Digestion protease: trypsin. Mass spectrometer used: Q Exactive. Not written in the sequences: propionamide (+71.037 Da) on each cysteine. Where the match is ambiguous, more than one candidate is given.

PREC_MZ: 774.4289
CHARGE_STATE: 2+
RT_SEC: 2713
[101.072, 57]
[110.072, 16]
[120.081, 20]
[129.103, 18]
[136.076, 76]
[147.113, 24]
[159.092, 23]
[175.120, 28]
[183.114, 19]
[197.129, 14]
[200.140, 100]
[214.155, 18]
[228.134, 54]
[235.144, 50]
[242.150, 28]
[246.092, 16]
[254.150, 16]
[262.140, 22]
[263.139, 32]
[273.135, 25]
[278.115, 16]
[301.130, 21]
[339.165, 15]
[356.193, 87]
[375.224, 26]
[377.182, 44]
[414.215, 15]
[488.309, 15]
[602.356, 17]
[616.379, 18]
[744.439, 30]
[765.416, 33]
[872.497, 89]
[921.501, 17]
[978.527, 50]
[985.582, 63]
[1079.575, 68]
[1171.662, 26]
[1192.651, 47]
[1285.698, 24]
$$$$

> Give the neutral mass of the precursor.
Mass (neutral) 1546.843 Da, computed as (m/z − 1.00728) × 2.

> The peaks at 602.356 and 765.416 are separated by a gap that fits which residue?
Difference 163.060, in line with tyrosine (Y) (residue mass 163.063).

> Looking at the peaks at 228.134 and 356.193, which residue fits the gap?
Spacing 128.059 -> glutamine (Q), residue mass 128.059.

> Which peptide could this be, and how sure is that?
NLQLTGGVYNILDK (almost certain, 99%)

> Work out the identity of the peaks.
101.072: immonium Q
129.103: y1-H2O
136.076: immonium Y
147.113: y1
200.140: a2
214.155: int. LQ-CO
228.134: b2
235.144: int. VY-CO
242.150: int. LQ
262.140: y2
263.139: int. VY
278.115: int. YN
339.165: b3-NH3
356.193: b3
375.224: y3
377.182: int. VYN
488.309: y4
602.356: y5
765.416: y6
921.501: y8
978.527: y9
1079.575: y10
1192.651: y11

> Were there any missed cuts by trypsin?
It has none.

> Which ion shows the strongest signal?
m/z 200.140 represents a2, namely the first 2 residues (NL), charge 1+, minus CO.